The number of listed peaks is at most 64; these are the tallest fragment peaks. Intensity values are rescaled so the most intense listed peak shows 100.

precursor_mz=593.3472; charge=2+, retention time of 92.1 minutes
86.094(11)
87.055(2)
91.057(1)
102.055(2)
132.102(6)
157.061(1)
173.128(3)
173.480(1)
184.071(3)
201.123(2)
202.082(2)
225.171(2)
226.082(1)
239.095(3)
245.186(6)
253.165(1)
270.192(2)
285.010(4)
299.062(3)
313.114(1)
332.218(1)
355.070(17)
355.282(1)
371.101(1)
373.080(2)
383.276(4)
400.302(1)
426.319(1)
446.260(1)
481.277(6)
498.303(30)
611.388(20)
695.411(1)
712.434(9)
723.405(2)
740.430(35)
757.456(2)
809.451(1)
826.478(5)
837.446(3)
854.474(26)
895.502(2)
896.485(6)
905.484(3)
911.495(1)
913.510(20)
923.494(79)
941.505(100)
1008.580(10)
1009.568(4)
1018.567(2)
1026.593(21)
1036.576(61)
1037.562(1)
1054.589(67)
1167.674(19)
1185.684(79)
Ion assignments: 86.094 (immonium L/I) | 87.055 (immonium N) | 102.055 (immonium E) | 132.102 (y1) | 173.128 (internal-SL-CO) | 184.071 (internal-NS-H2O) | 201.123 (internal-SL) | 202.082 (internal-NS) | 245.186 (y2) | 253.165 (b2-NH3) | 270.192 (b2) | 332.218 (y3) | 355.282 (a3) | 383.276 (b3) | 446.260 (y4) | 481.277 (b4-NH3) | 498.303 (b4) | 611.388 (b5) | 712.434 (a6) | 723.405 (b6-NH3) | 740.430 (b6) | 826.478 (a7) | 837.446 (b7-NH3) | 854.474 (b7) | 913.510 (a8) | 923.494 (b8-H2O) | 941.505 (b8) | 1026.593 (a9) | 1036.576 (b9-H2O) | 1037.562 (b9-NH3) | 1054.589 (b9) | 1185.684 (p)
Proposed peptides:
  RLLDLENSLL (secure)
Mods: none
Molecular formula: C52H92N14O17
Monoisotopic mass: 1184.6765 Da
Backbone bonds with an ion: 8 of 9
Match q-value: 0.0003
Protein's organism: Homo sapiens
Measured neutral mass: 1184.680 Da
Order not shown by the fragments: R1-L2

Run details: The sample originates from Homo sapiens. The sample: run type: fraction series; strain: SK-N-MC expressing HLA-A*02:01; material: cells; health: Ewing sarcoma; treatment: untreated; extract: HLA class I peptides (bb7.2 immunoprecipitation); fraction: 5. The peptides went into the measurement without being digested by a protease. What were the spectra measured on? Orbitrap Fusion.